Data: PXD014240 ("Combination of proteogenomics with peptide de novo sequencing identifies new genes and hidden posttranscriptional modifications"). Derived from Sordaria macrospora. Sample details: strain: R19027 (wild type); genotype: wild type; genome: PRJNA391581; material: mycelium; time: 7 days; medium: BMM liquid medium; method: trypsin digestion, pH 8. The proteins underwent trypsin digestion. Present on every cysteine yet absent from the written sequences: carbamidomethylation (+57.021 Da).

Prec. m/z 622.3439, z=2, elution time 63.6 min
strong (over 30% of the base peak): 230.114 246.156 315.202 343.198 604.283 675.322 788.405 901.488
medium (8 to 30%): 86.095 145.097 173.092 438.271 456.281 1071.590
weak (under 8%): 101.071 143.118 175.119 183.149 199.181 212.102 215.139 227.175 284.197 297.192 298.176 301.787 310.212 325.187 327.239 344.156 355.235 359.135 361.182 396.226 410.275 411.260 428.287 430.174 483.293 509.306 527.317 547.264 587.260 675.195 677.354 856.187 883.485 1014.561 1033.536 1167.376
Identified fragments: 175.119: y1 +R | 246.156: y2 +A | 361.182: y3 +D | 547.264: y4 +W | 604.283: y5 +G | 675.322: y6 +A | 788.405: y7 +I | 901.488: y8 +I | 1071.590: y10 +GL | 173.092: b2 +TA | 230.114: b3 +G | 343.198: b4 +L | 456.281: b5 +I | 344.156: y3-NH3 | 587.260: y5-NH3 | 883.485: y8-H2O | 212.102: b3-H2O | 325.187: b4-H2O | 438.271: b5-H2O | 145.097: a2 | 315.202: a4 | 428.287: a5 | 199.181: internal LI-CO | 227.175: internal LI | 284.197: internal GLI | 355.235: internal AGLI | 359.135: internal GWD | 430.174: internal AGWD | 86.095: imm L/I
Peptide: TAGLIIAGWDAR
Confidence: confident
Modified residues: none; Precursor error: +0.9 ppm; Bonds covered: 10 of 11; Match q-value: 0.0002; Organism: Sordaria macrospora; Precursor neutral mass: 1242.673 Da